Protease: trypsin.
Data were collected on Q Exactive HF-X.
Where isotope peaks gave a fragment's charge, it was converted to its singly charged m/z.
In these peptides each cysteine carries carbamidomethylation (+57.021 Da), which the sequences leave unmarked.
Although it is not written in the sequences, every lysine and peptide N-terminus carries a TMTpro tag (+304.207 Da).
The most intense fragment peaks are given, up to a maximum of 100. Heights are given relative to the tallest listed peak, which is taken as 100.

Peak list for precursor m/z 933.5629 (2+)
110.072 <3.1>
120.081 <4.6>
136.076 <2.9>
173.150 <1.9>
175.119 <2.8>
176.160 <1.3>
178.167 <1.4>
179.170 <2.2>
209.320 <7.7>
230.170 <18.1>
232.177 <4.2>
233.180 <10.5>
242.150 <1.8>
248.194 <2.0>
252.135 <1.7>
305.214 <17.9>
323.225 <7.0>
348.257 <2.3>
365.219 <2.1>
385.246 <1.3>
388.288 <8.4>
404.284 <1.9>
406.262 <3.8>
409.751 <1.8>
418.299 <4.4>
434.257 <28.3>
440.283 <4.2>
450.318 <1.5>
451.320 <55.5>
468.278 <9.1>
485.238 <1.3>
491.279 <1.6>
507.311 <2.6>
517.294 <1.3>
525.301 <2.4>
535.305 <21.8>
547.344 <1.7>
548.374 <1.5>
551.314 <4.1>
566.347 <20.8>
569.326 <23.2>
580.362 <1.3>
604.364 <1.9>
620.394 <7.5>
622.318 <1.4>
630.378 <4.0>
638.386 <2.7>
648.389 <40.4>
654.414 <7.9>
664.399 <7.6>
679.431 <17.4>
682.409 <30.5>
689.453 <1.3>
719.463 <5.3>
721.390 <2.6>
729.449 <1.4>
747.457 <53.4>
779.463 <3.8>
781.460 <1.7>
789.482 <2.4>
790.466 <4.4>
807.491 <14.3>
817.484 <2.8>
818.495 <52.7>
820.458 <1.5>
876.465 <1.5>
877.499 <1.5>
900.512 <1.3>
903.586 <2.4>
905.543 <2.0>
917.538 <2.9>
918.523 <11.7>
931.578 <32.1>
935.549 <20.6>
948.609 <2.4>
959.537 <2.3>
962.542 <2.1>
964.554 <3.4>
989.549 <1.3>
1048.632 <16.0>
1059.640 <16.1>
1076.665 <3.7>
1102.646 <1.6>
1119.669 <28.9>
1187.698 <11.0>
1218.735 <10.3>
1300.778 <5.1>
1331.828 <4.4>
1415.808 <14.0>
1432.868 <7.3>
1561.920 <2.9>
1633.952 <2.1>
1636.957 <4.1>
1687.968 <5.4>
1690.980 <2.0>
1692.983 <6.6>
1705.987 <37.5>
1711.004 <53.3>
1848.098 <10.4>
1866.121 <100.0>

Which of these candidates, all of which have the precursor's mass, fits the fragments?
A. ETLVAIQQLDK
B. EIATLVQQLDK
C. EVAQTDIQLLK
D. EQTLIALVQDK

ETLVAIQQLDK, labeled A. Per candidate, the matched b and y ions number 21 for A, 14 for B, 5 for C and 6 for D.

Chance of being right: 99%
Fragment ions: y1 = 451.320, y2 = 566.347, y3 = 679.431, y4 = 807.491, y5 = 935.549, y5++ = 468.278, y6 = 1048.632, y7 = 1119.669, y8 = 1218.735, y9 = 1331.828, y10 = 1432.868, b1 = 434.257, b2 = 535.305, b3 = 648.389, b4 = 747.457, b5 = 818.495, b6 = 931.578, b7 = 1059.640, b8 = 1187.698, b9 = 1300.778, b10 = 1415.808, y4-H2O = 789.482, y4-NH3 = 790.466, y5-H2O = 917.538, y5-NH3 = 918.523, y7-NH3 = 1102.646, b2-H2O = 517.294, b3-H2O = 630.378, b4-H2O = 729.449, a1 = 406.262, a2 = 507.311, a3 = 620.394, a4 = 719.463, a6 = 903.586, prec = 1866.121, int. IQ = 242.150, int. TLVA = 385.246, int. QQLD = 485.238, cleaved tag = 305.214